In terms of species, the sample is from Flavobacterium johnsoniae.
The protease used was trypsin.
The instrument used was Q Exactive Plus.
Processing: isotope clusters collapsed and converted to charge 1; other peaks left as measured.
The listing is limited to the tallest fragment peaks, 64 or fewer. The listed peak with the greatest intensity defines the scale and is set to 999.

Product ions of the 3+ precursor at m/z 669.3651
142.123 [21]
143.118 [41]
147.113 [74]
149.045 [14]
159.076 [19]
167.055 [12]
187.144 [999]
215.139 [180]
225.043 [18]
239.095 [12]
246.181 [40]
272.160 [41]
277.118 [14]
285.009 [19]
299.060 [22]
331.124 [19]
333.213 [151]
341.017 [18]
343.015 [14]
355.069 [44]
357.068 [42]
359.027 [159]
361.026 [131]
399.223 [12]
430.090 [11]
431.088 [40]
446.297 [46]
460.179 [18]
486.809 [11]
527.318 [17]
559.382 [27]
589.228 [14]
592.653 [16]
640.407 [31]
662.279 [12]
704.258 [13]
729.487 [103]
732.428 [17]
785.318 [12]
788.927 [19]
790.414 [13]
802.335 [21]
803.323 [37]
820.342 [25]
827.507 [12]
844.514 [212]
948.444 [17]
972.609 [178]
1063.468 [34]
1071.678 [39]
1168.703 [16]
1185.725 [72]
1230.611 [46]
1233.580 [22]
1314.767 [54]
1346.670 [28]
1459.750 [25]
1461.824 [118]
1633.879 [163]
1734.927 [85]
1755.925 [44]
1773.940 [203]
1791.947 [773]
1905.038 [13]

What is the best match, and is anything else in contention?
TLGTGDFENVKDGLLISVK
Conf.: 0.99
Lower-ranked matches: none in contention

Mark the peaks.
- y1, 147.113
- internal GT, 159.076
- a2, 187.144
- b2, 215.139
- y2, 246.181
- b3, 272.160
- internal FE, 277.118
- internal GTGD, 331.124
- y3, 333.213
- internal DGLL, 399.223
- y4, 446.297
- y9++, 486.809
- y5, 559.382
- y7, 729.487
- y14++, 788.927
- y8, 844.514
- y9, 972.609
- y10, 1071.678
- y11-NH3, 1168.703
- y11, 1185.725
- y12, 1314.767
- y13, 1461.824
- y15, 1633.879
- y16, 1734.927
- y17-H2O, 1773.940
- y17, 1791.947
- y18, 1905.038

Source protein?
T9SS sorting signal type C domain-containing protein (SAMN05444388_1341, A0A1M5WDX0), residues 376 to 394.

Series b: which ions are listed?
b2 and b3.

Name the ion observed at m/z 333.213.
m/z: 333.213 | Ion: y3 | Description: the last 3 residues (SVK), charge 1+